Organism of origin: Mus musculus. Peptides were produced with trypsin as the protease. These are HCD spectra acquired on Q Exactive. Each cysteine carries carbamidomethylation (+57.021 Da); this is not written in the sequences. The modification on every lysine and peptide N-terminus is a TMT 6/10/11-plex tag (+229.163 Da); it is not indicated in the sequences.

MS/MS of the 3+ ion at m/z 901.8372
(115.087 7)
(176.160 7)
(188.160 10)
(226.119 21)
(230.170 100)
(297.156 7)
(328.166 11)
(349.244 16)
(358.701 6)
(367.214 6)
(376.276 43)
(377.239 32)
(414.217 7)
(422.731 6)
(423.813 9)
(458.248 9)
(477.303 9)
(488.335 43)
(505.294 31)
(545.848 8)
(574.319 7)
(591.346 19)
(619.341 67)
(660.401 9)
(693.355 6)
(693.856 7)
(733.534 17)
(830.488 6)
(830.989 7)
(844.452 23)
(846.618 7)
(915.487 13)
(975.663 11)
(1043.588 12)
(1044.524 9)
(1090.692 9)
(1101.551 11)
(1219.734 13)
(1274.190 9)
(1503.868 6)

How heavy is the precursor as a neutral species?
That works out to 2702.490 Da: (m/z − 1.00728) × 3.

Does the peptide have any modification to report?
No, nothing to report.

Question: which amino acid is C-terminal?
K, lysine.

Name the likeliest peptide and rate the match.
FQNPQAEGVNAVEDEIKK, probability 99%

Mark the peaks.
230.170: whole tag | 619.341: b3 | 376.276: y1 | 488.335: y4 2+ | 377.239: b1 | 505.294: b2 | 844.452: b5 | 226.119: int. PQ | 591.346: a3 | 733.534: y2 | 349.244: a1 | 915.487: b6 | 1219.734: y6 | 1101.551: b8 | 975.663: y4 | 1044.524: b7 | 1090.692: y5 | 423.813: y3 2+ | 477.303: a2 | 545.848: y5 2+ | 830.989: y11 2+ isotope | 846.618: y3 | 297.156: int. PQA | 830.488: y11 2+ | 1503.868: y9

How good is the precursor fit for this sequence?
Expected m/z 901.8355; deviation +1.8 ppm.

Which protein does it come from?
AP2-associated protein kinase 1 (Aak1, Q3UHJ0), residues 202 to 219.

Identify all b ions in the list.
b1, b2, b3, b5, b6, b7 and b8.